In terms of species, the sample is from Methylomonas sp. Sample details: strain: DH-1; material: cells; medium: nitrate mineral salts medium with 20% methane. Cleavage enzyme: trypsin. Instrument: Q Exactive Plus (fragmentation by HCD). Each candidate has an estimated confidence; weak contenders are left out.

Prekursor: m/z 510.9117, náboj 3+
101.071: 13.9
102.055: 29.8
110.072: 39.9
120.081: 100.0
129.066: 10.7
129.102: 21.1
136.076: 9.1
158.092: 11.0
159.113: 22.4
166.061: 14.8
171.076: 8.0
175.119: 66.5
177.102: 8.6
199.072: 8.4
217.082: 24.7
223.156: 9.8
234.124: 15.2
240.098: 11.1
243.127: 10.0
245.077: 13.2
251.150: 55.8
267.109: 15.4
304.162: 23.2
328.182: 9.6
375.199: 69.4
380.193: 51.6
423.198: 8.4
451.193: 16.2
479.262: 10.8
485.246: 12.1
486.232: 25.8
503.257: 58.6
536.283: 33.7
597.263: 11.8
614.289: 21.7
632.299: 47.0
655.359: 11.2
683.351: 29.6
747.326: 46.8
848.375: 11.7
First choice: LHEVGFTDEQAER (secure)
Modified residues: none; Theoretical neutral mass: 1529.7110 Da; Precursor error: +1.5 ppm; Backbone bonds with an ion: 11 of 12; Observed mass: 1529.713 Da
Matched peaks: Q immonium at 101.071, E immonium at 102.055, H immonium at 110.072, F immonium at 120.081, y(1)-NH3 at 158.092, y(1) at 175.119, internal TD-H2O at 199.072, internal TD at 217.082, a(2) at 223.156, y(4)-H2O²⁺ at 243.127, internal DE at 245.077, b(2) at 251.150, internal HE at 267.109, y(2) at 304.162, y(3) at 375.199, b(3) at 380.193, internal HEVG at 423.198, b(4) at 479.262, y(4)-H2O at 485.246, y(4)-NH3 at 486.232, y(4) at 503.257, b(5) at 536.283, b(11)²⁺ at 614.289, y(5) at 632.299, a(6) at 655.359, b(6) at 683.351, y(6) at 747.326, y(7) at 848.375